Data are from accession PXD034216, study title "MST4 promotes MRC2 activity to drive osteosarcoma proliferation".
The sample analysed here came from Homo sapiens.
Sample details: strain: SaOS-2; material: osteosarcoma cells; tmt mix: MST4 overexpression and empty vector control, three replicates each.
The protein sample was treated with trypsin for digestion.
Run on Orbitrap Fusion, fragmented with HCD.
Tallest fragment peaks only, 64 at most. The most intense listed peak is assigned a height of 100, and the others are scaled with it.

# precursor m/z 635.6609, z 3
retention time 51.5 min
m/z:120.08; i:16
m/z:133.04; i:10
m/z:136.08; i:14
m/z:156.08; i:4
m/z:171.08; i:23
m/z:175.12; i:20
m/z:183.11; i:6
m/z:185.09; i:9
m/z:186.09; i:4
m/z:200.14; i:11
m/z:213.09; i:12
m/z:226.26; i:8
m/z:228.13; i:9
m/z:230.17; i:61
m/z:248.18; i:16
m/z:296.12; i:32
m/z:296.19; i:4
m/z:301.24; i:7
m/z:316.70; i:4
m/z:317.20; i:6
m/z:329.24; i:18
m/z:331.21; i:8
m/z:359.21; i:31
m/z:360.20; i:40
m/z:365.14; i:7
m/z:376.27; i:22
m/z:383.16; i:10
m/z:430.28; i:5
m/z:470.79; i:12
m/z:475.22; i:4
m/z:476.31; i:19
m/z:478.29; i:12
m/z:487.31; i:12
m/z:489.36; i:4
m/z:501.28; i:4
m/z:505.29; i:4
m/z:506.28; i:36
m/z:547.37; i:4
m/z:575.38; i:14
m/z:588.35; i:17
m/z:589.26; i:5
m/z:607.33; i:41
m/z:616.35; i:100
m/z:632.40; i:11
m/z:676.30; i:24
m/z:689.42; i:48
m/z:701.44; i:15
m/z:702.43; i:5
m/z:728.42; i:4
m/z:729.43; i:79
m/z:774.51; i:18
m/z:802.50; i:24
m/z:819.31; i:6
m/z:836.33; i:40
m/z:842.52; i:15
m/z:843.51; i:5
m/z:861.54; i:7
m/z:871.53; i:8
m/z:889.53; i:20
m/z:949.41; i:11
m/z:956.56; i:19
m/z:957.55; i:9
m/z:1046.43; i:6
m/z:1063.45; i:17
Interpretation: (tmt)-SLGELINIC(cam)SNDGQR
Estimated probability: 0.99
PTMs: a TMT 6/10/11-plex tag on the N-terminus and carbamidomethylation on C9
Chemical formula: C75[13C]4H134N23[15N]O28S
Theoretical neutral mass: 1903.9625 Da
Precursor mass error: -0.8 ppm
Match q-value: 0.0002
Species: Homo sapiens
Observed mass: 1903.961 Da
Order not fixed by the main ion series: S10-D12, G13-Q14
Peak annotations: imm(C(cam)) at 133.04 | y1 at 175.12 | intact tag at 230.17 | b1 at 317.20 | y3 at 360.20 | b2 at 430.28 | b3 at 487.31 | a4 at 588.35 | b4 at 616.35 | y6 at 676.30 | a5 at 701.44 | b5 at 729.43 | y7-NH3 at 819.31 | y7 at 836.33 | b6 at 842.52 | y8 at 949.41 | b7 at 956.56 | y9-NH3 at 1046.43 | y9 at 1063.45